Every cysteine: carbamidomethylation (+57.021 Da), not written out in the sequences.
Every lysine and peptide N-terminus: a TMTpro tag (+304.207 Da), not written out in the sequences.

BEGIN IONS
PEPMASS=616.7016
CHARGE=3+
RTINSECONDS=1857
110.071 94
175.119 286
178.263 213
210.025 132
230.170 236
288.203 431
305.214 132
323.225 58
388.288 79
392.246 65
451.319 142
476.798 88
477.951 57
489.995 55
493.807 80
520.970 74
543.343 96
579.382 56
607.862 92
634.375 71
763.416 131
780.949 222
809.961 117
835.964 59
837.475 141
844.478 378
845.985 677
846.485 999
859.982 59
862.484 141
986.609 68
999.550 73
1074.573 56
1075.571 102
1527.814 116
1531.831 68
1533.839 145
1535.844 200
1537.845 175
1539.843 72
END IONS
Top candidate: SIEEVHKEIR, probability 0.99
Monoisotopic mass: 1847.0762 Da
Backbone bonds with an ion: 7 of 9
Protein's organism: Mus musculus
Neutral mass: 1847.083 Da
Order not shown by the fragments: I2-E3, K7-E8
Assigned peaks:
H immonium 110.071
y1 175.119
y2 288.203
cleaved tag 305.214
b1 392.246
y5(2+) 493.807
y6(2+) 543.343
y7(2+) 607.862
b3 634.375
b4 763.416
b8(2+) 780.949
b5-H2O 844.478
b5 862.484
y5 986.609
b6 999.550

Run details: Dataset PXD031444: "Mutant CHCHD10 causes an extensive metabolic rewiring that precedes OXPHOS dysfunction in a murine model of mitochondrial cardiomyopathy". The biological source of the sample is Mus musculus. Experimental condition: material: heart. Proteolysis was carried out with trypsin. Fragmentation by HCD; spectra measured on Orbitrap Fusion Lumos.